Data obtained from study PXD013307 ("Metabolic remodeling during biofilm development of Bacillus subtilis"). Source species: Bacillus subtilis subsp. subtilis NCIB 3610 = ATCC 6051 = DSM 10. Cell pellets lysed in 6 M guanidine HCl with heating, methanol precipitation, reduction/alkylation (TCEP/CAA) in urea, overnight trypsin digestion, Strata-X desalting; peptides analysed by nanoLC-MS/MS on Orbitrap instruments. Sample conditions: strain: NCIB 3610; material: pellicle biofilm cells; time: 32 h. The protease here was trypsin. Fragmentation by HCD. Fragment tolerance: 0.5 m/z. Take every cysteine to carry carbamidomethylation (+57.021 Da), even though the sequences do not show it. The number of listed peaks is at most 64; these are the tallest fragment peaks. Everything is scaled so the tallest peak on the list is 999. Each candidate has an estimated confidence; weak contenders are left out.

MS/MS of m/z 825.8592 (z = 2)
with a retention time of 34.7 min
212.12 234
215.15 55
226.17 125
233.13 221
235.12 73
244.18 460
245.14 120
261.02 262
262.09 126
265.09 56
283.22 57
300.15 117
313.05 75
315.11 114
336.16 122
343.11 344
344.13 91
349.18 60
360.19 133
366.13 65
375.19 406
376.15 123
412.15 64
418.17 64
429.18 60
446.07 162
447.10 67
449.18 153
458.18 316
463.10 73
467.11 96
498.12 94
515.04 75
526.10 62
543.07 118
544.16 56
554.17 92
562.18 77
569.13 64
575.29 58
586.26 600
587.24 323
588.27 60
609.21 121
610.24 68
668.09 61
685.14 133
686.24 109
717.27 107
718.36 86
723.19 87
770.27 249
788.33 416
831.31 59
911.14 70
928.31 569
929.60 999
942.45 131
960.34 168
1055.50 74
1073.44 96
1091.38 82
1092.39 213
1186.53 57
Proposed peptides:
1) MENANYPNMPNMPK	99%
Modified residues: none | Monoisotopic mass: 1649.7000 Da | Intensity explained: 35% | Bonds covered: 8 of 13 | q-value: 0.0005 | Taxon: Bacillus subtilis | Residues whose order the peaks leave open: M1-E2, N3-A4, P10-M12, P13-K14
Ions assigned: 226.17 y2-H2O | 233.13 a2 | 244.18 y2 | 261.02 b2 | 375.19 y3 or b3 | 418.17 a4 | 429.18 b4-NH3 | 446.07 b4 | 447.10 b4 isotope | 543.07 b5-NH3 | 544.16 b5-NH3 isotope | 569.13 y5-NH3 | 586.26 y5 | 717.27 y6 | 723.19 b6 | 831.31 y7 | 928.31 y8 | 1091.38 y9